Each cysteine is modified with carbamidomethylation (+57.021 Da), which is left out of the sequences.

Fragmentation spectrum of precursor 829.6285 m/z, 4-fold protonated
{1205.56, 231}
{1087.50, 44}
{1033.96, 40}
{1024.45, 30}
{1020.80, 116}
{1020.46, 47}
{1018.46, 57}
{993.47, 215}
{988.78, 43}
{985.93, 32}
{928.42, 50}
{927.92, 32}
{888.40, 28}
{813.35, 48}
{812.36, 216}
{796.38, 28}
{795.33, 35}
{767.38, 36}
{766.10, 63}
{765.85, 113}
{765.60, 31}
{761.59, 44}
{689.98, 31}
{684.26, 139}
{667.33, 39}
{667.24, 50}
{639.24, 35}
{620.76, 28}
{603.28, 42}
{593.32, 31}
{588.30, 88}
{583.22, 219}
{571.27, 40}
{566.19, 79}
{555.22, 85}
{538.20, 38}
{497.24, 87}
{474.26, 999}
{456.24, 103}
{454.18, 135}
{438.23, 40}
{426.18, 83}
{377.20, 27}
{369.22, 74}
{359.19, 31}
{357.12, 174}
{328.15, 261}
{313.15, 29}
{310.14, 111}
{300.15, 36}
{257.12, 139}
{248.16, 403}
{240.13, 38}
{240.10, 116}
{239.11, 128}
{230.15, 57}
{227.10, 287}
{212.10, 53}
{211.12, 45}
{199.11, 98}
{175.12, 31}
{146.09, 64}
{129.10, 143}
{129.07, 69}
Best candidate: QQPPN[Deamidated]SFSQQHSETQGAEKPDPESSHSPPR - 35%; or QQPPNSFSQQ[Deamidated]HSETQGAEKPDPESSHSPPR - 20%; or QQPPNSFSQ[Deamidated]QHSETQGAEKPDPESSHSPPR - 20%; or QQPPNSFSQQHSETQ[Deamidated]GAEKPDPESSHSPPR - 10%
These differ only in where the modification sits.
Source protein: Ubiquinone biosynthesis protein COQ9, mitochondrial (COQ9, O75208) | Position in protein: 52-81 | Measured neutral mass: 3314.485 Da
Peak labels under the best match: 1205.56 (y11) | 993.47 (y9) | 257.12 (b2) | 239.11 (b2-H2O) | 240.10 (b2-NH3) | 1020.80 (y28³⁺ 13C) | 310.14 (internal PPN[Deamidated]) | 497.24 (y9²⁺) | 369.22 (y3) | 1018.46 (y19²⁺) | 1020.46 (y28³⁺) | 603.28 (y11²⁺) | 438.23 (internal KPDP) | 667.33 (y12²⁺) | 767.38 (y7) | 765.60 (y28⁴⁺) | 593.32 (y5) | 175.12 (y1) | 888.40 (y24³⁺)

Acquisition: This sample is of Homo sapiens origin. Recorded for this sample: clinical group: histologically normal; time: adult; material: urinary bladder; extract: basic reversed-phase peptide fractionation; method: basic reversed-phase fractionation, LTQ Orbitrap Elite; fraction: 15. The peptides result from digestion with trypsin. Ion dissociation was performed by HCD.